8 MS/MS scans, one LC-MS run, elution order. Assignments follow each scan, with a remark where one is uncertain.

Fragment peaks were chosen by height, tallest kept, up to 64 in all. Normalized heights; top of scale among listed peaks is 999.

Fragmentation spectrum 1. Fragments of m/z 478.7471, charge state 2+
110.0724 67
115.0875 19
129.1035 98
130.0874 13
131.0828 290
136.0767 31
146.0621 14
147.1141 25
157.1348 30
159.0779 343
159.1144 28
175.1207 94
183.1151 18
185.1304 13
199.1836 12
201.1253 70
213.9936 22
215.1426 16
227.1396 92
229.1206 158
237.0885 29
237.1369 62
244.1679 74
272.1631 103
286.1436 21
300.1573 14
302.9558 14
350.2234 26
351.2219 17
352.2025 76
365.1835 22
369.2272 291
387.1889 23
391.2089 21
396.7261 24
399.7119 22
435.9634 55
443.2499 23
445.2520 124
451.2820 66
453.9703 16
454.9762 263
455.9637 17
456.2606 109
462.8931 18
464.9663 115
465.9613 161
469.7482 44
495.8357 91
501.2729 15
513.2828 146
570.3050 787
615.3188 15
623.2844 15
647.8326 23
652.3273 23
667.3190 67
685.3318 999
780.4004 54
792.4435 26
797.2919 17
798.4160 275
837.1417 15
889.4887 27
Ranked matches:
- SALDGGSPPR (almost certain)
Source protein: Protocadherin beta-11 (PCDHB11, Q9Y5F2)
Species: Homo sapiens
What each peak is: 175.1207 is y1, 369.2272 is y3, 456.2606 is y4, 513.2828 is y5, 570.3050 is y6, 685.3318 is y7, 798.4160 is y8, 399.7119 is y8++, 159.0779 is b2, 272.1631 is b3, 387.1889 is b4, 352.2025 is y3-NH3, 667.3190 is y7-H2O, 780.4004 is y8-H2O, 131.0828 is a2, 244.1679 is a3, 157.1348 is internal-AL-CO, 185.1304 is internal-AL, 201.1253 is internal-LD-CO, 229.1206 is internal-LD, 286.1436 is internal-LDG, 300.1573 is internal-ALD

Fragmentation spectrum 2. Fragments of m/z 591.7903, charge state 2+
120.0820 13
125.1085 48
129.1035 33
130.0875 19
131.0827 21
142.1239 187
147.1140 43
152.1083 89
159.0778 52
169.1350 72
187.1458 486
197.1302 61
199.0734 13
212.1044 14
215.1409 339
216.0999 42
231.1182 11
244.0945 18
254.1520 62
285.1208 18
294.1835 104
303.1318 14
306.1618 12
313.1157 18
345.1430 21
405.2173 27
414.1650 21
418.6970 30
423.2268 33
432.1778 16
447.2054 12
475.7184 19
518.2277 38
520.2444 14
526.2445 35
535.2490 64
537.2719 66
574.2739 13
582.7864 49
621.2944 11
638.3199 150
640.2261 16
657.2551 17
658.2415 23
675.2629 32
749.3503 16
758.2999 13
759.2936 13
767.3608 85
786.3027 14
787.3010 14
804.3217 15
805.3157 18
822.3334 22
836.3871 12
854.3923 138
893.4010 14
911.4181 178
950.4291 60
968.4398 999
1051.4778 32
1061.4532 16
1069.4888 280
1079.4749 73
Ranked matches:
- LTGGSETNEFK (almost certain)
What each peak is: 147.1140 is y1, 294.1835 is y2, 423.2268 is y3, 537.2719 is y4, 638.3199 is y5, 767.3608 is y6, 854.3923 is y7, 911.4181 is y8, 968.4398 is y9, 1069.4888 is y10, 535.2490 is y10++, 215.1409 is b2, 129.1035 is y1-H2O, 130.0875 is y1-NH3, 405.2173 is y3-H2O, 520.2444 is y4-NH3, 621.2944 is y5-NH3, 749.3503 is y6-H2O, 836.3871 is y7-H2O, 418.6970 is y7-H2O++, 893.4010 is y8-H2O, 447.2054 is y8-H2O++, 950.4291 is y9-H2O, 475.7184 is y9-H2O++, 1051.4778 is y10-H2O, 526.2445 is y10-H2O++, 197.1302 is b2-H2O, 254.1520 is b3-H2O, 187.1458 is a2, 582.7864 is precursor-H2O++, 131.0827 is internal-TG-CO, 159.0778 is internal-TG, 216.0999 is internal-TN, 244.0945 is internal-NE, 303.1318 is internal-TGGS, 345.1430 is internal-ETN, 432.1778 is internal-SETN, 120.0820 is imm(F)

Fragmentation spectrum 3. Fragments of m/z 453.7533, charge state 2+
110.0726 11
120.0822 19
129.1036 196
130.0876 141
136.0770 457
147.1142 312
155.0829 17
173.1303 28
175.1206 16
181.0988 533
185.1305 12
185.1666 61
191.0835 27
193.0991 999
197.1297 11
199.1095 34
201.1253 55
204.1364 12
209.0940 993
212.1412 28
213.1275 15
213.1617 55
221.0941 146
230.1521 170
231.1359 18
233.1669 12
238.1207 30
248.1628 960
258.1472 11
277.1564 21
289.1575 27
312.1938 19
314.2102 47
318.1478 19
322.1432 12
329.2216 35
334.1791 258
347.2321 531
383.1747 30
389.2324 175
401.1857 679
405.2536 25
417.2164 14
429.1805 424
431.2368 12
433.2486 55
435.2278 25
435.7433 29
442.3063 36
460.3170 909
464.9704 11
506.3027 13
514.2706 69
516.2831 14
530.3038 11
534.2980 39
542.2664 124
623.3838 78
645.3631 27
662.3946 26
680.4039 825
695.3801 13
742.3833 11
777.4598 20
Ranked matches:
- Q[Deamidated]PGYLVTK (almost certain)
Source protein: Protocadherin gamma-B7 (PCDHGB7, Q9Y5F8)
Species: Homo sapiens
What each peak is: 147.1142 is y1, 248.1628 is y2, 347.2321 is y3, 460.3170 is y4, 623.3838 is y5, 312.1938 is y5++, 680.4039 is y6, 777.4598 is y7, 389.2324 is y7++, 129.1036 is y1-H2O, 130.0876 is y1-NH3, 230.1521 is y2-H2O, 231.1359 is y2-NH3, 329.2216 is y3-H2O, 442.3063 is y4-H2O, 662.3946 is y6-H2O, 209.0940 is b2-H2O, 429.1805 is b4-H2O, 542.2664 is b5-H2O, 742.3833 is b7-H2O, 199.1095 is a2, 155.0829 is internal-PG, 173.1303 is internal-VT-CO, 185.1666 is internal-LV-CO, 193.0991 is internal-GY-CO, 201.1253 is internal-VT, 213.1617 is internal-LV, 221.0941 is internal-GY, 277.1564 is internal-YL, 314.2102 is internal-LVT, 318.1478 is internal-PGY, 334.1791 is internal-GYL, 433.2486 is internal-GYLV, 530.3038 is internal-PGYLV, 136.0770 is imm(Y)

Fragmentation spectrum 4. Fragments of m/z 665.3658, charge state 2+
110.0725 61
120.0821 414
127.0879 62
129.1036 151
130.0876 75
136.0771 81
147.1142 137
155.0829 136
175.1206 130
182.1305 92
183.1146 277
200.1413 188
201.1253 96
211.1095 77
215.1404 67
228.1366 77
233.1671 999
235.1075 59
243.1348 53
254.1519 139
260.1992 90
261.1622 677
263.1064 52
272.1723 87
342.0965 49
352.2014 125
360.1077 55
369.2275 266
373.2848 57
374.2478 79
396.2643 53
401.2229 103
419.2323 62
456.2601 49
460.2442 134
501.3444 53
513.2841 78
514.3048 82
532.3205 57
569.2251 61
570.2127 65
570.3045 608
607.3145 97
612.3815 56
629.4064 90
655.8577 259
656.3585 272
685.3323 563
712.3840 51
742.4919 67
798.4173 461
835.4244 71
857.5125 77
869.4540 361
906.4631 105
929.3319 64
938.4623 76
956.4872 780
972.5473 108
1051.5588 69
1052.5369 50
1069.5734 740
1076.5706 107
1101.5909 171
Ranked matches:
- FILSALDGGSPPR (almost certain)
Source protein: Protocadherin beta-11 (PCDHB11, Q9Y5F2)
Species: Homo sapiens
What each peak is: 175.1206 is y1, 272.1723 is y2, 369.2275 is y3, 456.2601 is y4, 513.2841 is y5, 570.3045 is y6, 685.3323 is y7, 798.4173 is y8, 869.4540 is y9, 956.4872 is y10, 1069.5734 is y11, 261.1622 is b2, 374.2478 is b3, 532.3205 is b5, 352.2014 is y3-NH3, 1051.5588 is y11-H2O, 1052.5369 is y11-NH3, 514.3048 is b5-H2O, 233.1671 is a2, 656.3585 is precursor-H2O++, 183.1146 is internal-LS-H2O, 201.1253 is internal-LS, 120.0821 is imm(F)

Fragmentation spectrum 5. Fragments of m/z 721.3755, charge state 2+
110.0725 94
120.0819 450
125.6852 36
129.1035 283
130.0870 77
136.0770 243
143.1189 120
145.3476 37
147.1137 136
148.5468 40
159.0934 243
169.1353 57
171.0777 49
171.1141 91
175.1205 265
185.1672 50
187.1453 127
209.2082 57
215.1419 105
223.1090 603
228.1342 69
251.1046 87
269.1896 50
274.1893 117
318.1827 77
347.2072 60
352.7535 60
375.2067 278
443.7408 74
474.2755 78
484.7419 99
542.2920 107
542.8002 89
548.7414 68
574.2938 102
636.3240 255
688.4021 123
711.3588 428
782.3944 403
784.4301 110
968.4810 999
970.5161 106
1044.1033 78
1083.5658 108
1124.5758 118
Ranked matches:
- GLFGVWAHNGEVR (almost certain)
What each peak is: 175.1205 is y1, 274.1893 is y2, 574.2938 is y5, 711.3588 is y6, 782.3944 is y7, 968.4810 is y8, 484.7419 is y8++, 1124.5758 is y10, 636.3240 is y11++, 171.1141 is b2, 318.1827 is b3, 375.2067 is b4, 474.2755 is b5, 143.1189 is a2, 110.0725 is imm(H), 120.0819 is imm(F), 159.0934 is imm(W)

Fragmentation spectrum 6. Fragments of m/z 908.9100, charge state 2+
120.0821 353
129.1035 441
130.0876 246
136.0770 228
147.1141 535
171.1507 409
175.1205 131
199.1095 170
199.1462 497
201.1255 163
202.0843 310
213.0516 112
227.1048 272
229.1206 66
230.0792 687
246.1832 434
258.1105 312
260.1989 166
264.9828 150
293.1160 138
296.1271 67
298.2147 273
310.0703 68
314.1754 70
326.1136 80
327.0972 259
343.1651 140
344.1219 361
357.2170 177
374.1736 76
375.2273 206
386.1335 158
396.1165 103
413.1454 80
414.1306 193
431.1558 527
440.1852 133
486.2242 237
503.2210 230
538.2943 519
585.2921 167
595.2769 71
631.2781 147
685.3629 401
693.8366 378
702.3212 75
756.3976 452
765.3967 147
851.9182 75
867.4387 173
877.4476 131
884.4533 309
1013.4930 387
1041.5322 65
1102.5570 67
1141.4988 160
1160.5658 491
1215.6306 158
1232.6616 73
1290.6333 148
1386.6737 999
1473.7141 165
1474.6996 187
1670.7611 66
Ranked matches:
- NDNSPEFEQAFYEVK (almost certain)
What each peak is: 147.1141 is y1, 246.1832 is y2, 375.2273 is y3, 538.2943 is y4, 685.3629 is y5, 756.3976 is y6, 884.4533 is y7, 1013.4930 is y8, 1160.5658 is y9, 1386.6737 is y11, 693.8366 is y11++, 1473.7141 is y12, 230.0792 is b2, 344.1219 is b3, 431.1558 is b4, 129.1035 is y1-H2O, 130.0876 is y1-NH3, 357.2170 is y3-H2O, 867.4387 is y7-NH3, 213.0516 is b2-NH3, 326.1136 is b3-H2O, 327.0972 is b3-NH3, 413.1454 is b4-H2O, 414.1306 is b4-NH3, 202.0843 is a2, 199.1095 is internal-PE-CO, 201.1255 is internal-EV-CO, 227.1048 is internal-PE, 229.1206 is internal-EV, 258.1105 is internal-EQ, 293.1160 is internal-YE, 374.1736 is internal-PEF, 440.1852 is internal-FYE, 503.2210 is internal-PEFE, 631.2781 is internal-PEFEQ, 120.0821 is imm(F), 136.0770 is imm(Y)

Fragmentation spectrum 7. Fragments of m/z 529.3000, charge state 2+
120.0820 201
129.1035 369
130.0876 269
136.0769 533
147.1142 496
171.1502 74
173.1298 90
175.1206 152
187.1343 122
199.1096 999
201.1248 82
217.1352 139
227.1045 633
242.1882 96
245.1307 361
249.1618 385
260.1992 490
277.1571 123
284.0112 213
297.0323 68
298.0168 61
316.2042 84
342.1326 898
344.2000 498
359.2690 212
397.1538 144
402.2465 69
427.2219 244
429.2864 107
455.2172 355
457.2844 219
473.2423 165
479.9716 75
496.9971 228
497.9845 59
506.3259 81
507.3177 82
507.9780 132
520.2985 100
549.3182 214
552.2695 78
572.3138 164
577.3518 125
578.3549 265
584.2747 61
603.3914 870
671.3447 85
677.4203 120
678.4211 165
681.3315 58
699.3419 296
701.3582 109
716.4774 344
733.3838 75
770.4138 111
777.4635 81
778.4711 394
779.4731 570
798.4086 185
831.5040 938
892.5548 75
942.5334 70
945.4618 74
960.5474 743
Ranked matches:
- PEDIPFVLK (about even)
- PEDLPFVLK (about even)
What each peak is, taking the likeliest candidate: 147.1142 is y1, 260.1992 is y2, 359.2690 is y3, 603.3914 is y5, 716.4774 is y6, 831.5040 is y7, 960.5474 is y8, 227.1045 is b2, 342.1326 is b3, 455.2172 is b4, 552.2695 is b5, 699.3419 is b6, 798.4086 is b7, 129.1035 is y1-H2O, 130.0876 is y1-NH3, 242.1882 is y2-H2O, 942.5334 is y8-H2O, 681.3315 is b6-H2O, 199.1096 is a2, 427.2219 is a4, 671.3447 is a6, 770.4138 is a7, 520.2985 is precursor-H2O++, 217.1352 is internal-PF-CO, 245.1307 is internal-PF, 344.2000 is internal-PFV, 457.2844 is internal-IPFV, 473.2423 is internal-DIPF, 120.0820 is imm(F)

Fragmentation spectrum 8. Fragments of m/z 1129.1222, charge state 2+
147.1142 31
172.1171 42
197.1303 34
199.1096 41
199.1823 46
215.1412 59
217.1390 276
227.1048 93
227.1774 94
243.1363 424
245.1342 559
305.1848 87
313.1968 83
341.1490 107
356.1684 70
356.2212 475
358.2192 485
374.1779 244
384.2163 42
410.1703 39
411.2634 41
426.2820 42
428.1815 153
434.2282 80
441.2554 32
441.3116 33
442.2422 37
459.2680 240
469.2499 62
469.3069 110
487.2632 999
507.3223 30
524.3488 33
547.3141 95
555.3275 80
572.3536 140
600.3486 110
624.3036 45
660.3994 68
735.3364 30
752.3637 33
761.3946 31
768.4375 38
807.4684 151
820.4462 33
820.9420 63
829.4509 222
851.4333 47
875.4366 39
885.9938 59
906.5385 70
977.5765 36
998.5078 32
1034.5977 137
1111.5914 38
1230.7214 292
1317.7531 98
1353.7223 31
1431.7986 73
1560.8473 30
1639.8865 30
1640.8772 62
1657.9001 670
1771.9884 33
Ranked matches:
- MLLEIPENSPVGAVFLLESAK (almost certain)
What each peak is: 147.1142 is y1, 305.1848 is y3, 434.2282 is y4, 547.3141 is y5, 660.3994 is y6, 807.4684 is y7, 906.5385 is y8, 977.5765 is y9, 1034.5977 is y10, 1230.7214 is y12, 1317.7531 is y13, 1431.7986 is y14, 1560.8473 is y15, 1657.9001 is y16, 829.4509 is y16++, 885.9938 is y17++, 245.1342 is b2, 358.2192 is b3, 487.2632 is b4, 600.3486 is b5, 1639.8865 is y16-H2O, 1640.8772 is y16-NH3, 820.4462 is y16-H2O++, 820.9420 is y16-NH3++, 469.2499 is b4-H2O, 217.1390 is a2, 459.2680 is a4, 572.3536 is a5, 197.1303 is internal-PV, 199.1096 is internal-PE-CO, 199.1823 is internal-LL-CO, 215.1412 is internal-LE-CO, 227.1048 is internal-PE, 227.1774 is internal-LL, 243.1363 is internal-LE, 341.1490 is internal-PEN, 356.2212 is internal-LLE, 428.1815 is internal-PENS, 469.3069 is internal-LLEI, 624.3036 is internal-PENSPV

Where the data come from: organism=Homo sapiens. Tandem mass spectra were obtained by HCD.